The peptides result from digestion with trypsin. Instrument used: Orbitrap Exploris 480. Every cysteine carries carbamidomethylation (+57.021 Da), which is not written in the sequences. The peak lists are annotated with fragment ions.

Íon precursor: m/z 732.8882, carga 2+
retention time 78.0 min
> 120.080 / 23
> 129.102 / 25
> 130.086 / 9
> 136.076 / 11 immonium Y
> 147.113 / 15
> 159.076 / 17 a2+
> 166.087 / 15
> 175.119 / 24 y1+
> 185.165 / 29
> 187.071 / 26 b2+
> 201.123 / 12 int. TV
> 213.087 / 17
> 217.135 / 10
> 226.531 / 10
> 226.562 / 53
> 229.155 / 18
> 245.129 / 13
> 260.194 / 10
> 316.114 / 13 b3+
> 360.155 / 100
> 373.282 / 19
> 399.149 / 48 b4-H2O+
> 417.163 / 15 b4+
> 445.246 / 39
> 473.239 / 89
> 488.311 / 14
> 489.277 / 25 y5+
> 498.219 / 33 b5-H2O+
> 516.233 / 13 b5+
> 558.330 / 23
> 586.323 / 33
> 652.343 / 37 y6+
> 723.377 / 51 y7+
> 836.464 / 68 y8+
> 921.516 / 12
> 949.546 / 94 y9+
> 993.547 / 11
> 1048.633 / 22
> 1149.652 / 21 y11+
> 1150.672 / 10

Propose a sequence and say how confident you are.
{"DAETVIIAYGSVAR": 0.99}

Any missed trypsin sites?
No.